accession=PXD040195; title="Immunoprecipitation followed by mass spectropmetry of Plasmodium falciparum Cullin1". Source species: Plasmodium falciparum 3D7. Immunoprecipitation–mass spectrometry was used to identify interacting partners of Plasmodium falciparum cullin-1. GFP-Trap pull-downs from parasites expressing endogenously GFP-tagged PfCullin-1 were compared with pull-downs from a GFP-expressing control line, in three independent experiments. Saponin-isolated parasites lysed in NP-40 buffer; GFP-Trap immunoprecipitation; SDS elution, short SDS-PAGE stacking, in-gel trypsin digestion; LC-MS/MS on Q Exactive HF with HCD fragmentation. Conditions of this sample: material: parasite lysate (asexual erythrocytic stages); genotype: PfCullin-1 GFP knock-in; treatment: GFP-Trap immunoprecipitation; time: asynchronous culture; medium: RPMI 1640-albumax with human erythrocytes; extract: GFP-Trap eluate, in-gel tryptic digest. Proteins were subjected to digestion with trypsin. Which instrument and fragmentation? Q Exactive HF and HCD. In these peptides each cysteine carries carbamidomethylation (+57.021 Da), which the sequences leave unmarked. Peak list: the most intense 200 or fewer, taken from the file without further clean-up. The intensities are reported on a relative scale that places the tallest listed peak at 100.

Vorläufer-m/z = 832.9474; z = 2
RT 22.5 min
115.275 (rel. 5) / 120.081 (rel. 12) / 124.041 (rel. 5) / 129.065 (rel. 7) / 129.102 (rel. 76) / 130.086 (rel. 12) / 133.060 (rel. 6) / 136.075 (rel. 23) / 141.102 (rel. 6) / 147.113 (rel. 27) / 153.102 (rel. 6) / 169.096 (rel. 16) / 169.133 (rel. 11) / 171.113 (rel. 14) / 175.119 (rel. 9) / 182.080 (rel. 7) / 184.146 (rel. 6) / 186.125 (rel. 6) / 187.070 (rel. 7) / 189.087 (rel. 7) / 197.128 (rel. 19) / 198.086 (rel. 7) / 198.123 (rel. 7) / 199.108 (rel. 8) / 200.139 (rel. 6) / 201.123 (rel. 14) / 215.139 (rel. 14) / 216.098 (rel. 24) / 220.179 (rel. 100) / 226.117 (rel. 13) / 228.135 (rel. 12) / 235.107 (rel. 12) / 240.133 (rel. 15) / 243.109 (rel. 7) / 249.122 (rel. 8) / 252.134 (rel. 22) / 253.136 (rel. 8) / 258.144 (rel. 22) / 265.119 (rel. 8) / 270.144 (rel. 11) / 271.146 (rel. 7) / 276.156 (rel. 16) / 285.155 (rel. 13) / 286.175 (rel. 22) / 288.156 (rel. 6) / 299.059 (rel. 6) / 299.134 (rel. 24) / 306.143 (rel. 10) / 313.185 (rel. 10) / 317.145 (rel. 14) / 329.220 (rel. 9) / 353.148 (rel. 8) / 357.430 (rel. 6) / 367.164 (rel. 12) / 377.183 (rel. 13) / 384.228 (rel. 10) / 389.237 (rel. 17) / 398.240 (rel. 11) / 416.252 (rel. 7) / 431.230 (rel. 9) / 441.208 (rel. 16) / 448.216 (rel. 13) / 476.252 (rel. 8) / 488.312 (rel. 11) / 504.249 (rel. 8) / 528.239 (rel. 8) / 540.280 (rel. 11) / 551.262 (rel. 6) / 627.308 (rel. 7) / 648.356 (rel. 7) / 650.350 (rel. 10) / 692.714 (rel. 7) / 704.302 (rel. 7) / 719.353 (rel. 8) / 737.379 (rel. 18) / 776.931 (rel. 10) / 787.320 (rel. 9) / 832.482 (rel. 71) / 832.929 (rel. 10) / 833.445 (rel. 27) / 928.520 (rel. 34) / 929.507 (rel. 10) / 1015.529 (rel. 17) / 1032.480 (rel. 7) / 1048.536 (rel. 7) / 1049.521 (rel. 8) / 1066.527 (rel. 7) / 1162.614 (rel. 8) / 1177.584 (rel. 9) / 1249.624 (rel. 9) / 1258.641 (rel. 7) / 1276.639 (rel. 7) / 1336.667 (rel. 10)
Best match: KSLSSFSPTNQVIEK
Probability correct: 0.99
Modified residues: none; Precursor mass error: +1.3 ppm; Explained intensity: 34%; Backbone bonds with an ion: 10 of 14; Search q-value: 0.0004; Organism: Plasmodium falciparum; Measured neutral mass: 1663.880 Da
Annotation:
m/z 147.113: y(1)
m/z 276.156: y(2)
m/z 389.237: y(3)
m/z 488.312: y(4)
m/z 928.520: y(8)
m/z 1015.529: y(9)
m/z 1162.614: y(10)
m/z 1249.624: y(11)
m/z 1336.667: y(12)
m/z 329.220: b(3)
m/z 416.252: b(4)
m/z 650.350: b(6)
m/z 737.379: b(7)
m/z 1049.521: b(10)
m/z 1177.584: b(11)
m/z 1276.639: b(12)
m/z 129.102: y(1)-18
m/z 130.086: y(1)-17
m/z 258.144: y(2)-18
m/z 198.123: b(2)-18
m/z 199.108: b(2)-17
m/z 398.240: b(4)-18
m/z 1032.480: b(10)-17
m/z 1258.641: b(12)-18
m/z 270.144: internal SLS-18
m/z 288.156: internal SLS
m/z 441.208: internal PTNQ
m/z 540.280: internal PTNQV
m/z 120.081: Imm-F